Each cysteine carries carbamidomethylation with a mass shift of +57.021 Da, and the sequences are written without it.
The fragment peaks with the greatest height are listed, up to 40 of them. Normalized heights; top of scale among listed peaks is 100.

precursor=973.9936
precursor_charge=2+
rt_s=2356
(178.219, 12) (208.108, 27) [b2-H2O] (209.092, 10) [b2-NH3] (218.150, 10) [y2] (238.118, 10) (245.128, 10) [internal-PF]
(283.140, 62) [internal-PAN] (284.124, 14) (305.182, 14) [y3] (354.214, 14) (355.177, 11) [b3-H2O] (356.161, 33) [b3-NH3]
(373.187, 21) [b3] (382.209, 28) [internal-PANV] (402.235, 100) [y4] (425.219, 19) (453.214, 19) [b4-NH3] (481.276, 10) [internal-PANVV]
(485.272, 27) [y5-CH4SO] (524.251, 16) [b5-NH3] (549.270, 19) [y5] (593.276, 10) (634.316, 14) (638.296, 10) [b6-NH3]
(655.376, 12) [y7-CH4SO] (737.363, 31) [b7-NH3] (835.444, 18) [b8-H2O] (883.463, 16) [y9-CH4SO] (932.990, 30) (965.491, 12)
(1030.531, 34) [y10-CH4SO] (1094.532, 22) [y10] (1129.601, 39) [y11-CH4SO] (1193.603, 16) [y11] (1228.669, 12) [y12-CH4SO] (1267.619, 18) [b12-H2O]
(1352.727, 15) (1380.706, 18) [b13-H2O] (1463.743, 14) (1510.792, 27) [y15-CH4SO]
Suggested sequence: QPFPANVVFNNGLM[+15.9949]PSAK [90%]
PTMs: oxidation on M14 | Elemental formula: C88H135N23O25S | Calculated monoisotopic mass: 1945.9720 Da | Mass error: +0.3 ppm | Matched intensity: 81% | Measured neutral mass: 1945.973 Da | Order not shown by the fragments: Q1-F3, P4-V7, F9-L13, A17-K18

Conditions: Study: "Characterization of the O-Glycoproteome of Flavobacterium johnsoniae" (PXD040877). Source organism: Flavobacterium johnsoniae UW101. The study characterises the O-glycoproteome of the gliding Bacteroidota bacterium Flavobacterium johnsoniae, identifying glycosylation sites and the major glycan structure. Cells were fractionated into membrane (cell envelope), soluble and culture fluid fractions. Each fraction was separated by SDS-PAGE into 12 bands and analysed. Conditions of this sample: strain: UW101; extract: SDS-PAGE gel bands, trypsin digest. Digest: trypsin. Measurements were performed with Orbitrap Fusion Lumos as the instrument.